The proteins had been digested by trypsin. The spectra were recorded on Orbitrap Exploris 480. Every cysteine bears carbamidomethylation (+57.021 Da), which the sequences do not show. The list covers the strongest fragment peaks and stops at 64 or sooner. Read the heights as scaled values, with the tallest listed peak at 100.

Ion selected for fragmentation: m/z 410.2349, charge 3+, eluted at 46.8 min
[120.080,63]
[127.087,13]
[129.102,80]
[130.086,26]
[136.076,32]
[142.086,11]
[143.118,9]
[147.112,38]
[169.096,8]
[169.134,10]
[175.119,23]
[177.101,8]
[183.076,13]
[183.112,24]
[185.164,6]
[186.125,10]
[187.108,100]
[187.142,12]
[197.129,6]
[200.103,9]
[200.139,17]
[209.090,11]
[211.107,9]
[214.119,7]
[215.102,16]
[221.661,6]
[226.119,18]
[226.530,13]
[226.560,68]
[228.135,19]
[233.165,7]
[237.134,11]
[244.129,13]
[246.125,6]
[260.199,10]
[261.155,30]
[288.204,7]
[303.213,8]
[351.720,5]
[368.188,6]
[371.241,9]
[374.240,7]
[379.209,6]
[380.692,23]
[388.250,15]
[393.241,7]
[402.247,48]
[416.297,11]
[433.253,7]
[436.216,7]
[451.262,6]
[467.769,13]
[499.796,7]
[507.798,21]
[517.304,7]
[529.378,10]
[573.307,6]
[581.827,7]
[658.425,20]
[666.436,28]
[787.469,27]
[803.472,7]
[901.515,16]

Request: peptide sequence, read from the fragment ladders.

Converting the precursor at m/z 410.2349 (3+) to neutral mass gives 1227.683 Da.

The y ions, taken from the C-terminus, build up from water plus a proton (19.018):
y1 147.112: +128.094 = K
y2 303.213: +156.101 = R
y3 416.297: +113.084 = L/I
y4 529.378: +113.081 = L/I
y5 658.425: +129.047 = E
y6 787.469: +129.044 = E
y7 901.515: +114.046 = N
Interval from the last y ion to the full peptide (MH+): 327.18 = an open gap

Partial sequence: <327.18>NEELLRK. Read L as L or I.

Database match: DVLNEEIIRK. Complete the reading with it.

DVL weighs 327.179, for the gap of 327.18.
The peptide's calculated mass is 1227.682 Da.

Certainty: 99%
Fragment annotation: y1-H2O at 129.102 | y1-NH3 at 130.086 | y1 at 147.112 | a2 at 187.108 | y3-NH3^2+ at 200.139 | b2 at 215.102 | y2 at 303.213 | y3 at 416.297 | y7^2+ at 451.262 | y8^2+ at 507.798 | y4 at 529.378 | y5 at 658.425 | y6 at 787.469 | y7 at 901.515